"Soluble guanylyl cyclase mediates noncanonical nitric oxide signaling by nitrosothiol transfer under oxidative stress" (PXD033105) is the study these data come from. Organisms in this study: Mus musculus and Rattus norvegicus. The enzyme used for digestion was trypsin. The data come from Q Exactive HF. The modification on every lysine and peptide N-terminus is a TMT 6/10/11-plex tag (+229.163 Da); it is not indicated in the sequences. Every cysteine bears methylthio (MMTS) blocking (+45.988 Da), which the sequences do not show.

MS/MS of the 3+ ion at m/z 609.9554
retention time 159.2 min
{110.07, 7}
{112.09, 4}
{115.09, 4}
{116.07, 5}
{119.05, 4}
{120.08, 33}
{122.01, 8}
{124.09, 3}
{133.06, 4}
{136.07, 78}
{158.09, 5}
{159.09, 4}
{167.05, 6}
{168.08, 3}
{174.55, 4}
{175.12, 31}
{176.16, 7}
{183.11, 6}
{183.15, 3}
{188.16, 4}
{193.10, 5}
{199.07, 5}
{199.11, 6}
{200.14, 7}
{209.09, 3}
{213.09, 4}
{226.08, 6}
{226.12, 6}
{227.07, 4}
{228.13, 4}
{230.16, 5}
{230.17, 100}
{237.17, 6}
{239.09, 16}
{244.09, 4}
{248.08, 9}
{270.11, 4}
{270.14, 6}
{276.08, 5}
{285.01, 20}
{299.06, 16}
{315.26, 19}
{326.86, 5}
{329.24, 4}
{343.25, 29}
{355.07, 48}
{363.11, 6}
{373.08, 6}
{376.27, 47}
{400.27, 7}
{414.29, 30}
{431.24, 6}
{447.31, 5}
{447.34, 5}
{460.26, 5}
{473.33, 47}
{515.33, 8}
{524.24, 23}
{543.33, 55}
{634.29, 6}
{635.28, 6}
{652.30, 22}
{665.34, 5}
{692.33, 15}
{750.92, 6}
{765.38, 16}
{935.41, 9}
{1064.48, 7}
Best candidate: LAECQDQLQGYER
ID confidence: 99%
Not ruled out: nothing close
Formula: C73[13C]4H123N20[15N]O26S2 | Explained intensity: 50% | Observed mass: 1826.844 Da | Order not shown by the fragments: Q5-D6, G10-E12
Peaks accounted for:
112.09  imm(R-NH3)
136.07  imm(Y)
158.09  y1-NH3
175.12  y1
230.17  cleaved tag
315.26  a1
343.25  b1
414.29  b2
515.33  a3
524.24  y4
543.33  b3
634.29  y5-H2O
635.28  y5-NH3
652.30  y5
692.33  b4
765.38  y6
935.41  b6